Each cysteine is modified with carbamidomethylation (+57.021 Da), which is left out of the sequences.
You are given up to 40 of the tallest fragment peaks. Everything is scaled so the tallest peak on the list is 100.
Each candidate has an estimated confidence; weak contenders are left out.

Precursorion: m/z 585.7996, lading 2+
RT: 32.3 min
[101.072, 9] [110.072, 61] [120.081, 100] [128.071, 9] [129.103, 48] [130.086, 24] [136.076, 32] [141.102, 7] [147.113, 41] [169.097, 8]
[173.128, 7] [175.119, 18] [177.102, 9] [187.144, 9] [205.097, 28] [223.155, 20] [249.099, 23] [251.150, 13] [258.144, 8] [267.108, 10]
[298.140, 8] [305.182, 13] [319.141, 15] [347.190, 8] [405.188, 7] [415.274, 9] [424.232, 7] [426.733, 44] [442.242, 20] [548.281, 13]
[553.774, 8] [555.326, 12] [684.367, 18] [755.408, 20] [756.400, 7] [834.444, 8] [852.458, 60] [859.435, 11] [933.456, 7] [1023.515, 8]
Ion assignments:
| m/z | ion |
|---|---|
| 147.113 | y1 +K |
| 305.182 | y3 +GT |
| 442.242 | y4 +H |
| 555.326 | y5 +L |
| 684.367 | y6 +E |
| 755.408 | y7 +A |
| 852.458 | y8 +P |
| 426.733 | y8++ |
| 1023.515 | y10 +GN |
| 205.097 | b2 +FG |
| 319.141 | b3 +N |
| 129.103 | y1-H2O |
| 130.086 | y1-NH3 |
| 424.232 | y4-H2O |
| 834.444 | y8-H2O |
| 177.102 | a2 |
| 141.102 | int. PA-CO |
| 169.097 | int. PA |
| 223.155 | int. LH-CO |
| 251.150 | int. LH |
| 298.140 | int. PAE |
| 548.281 | int. PAELH |
| 110.072 | Imm-H |
| 120.081 | Imm-F |
Best match: FGNPAELHGTK, almost certain
PTMs: none | Molecular formula: C52H79N15O16 | Calculated mass: 1169.5829 Da | Mass error: +1.5 ppm | Share of listed intensity explained: 77% | Bond coverage: 9 of 10 | Organism: Homo sapiens | Observed mass: 1169.585 Da | Stretches of unproven order: G9-T10

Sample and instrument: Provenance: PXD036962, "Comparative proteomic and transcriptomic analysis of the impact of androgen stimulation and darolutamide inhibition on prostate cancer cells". organism=Homo sapiens. Conditions of this sample: strain: VCaP; material: prostate cancer cell line. Proteolysis: trypsin. The measurements used Q Exactive Plus as the mass spectrometer and HCD for fragmentation.